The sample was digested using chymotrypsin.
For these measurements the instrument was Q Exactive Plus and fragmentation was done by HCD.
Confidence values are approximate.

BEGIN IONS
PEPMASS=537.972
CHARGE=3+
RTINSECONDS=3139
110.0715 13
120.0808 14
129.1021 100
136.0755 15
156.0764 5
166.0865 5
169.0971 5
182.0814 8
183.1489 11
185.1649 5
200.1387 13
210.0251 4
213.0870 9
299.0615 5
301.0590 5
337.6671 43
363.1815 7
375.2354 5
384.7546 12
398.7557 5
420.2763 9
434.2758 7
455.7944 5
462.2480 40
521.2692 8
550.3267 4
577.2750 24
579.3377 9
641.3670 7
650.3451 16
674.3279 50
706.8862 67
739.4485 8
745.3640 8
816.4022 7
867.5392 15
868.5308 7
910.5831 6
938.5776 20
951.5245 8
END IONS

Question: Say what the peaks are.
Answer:
169.0971,AP internal
200.1387,b2
213.0870,PD internal
337.6671,y6^2
363.1815,y3
398.7557,b7^2
434.2758,b8^2
462.2480,y4
577.2750,y5
650.3451,y12^2
674.3279,y6
706.8862,y13^2
745.3640,y7
816.4022,y8
867.5392,b8
910.5831,a9
938.5776,b9

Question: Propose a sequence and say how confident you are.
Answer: AKLVREVAAPDVGRM
Certainty: very strong

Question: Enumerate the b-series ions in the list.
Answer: b2, b7, b8 and b9.

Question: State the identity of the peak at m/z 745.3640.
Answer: m/z 745.3640 is assigned as y7, that is, the last 7 residues (APDVGRM), charge 1+.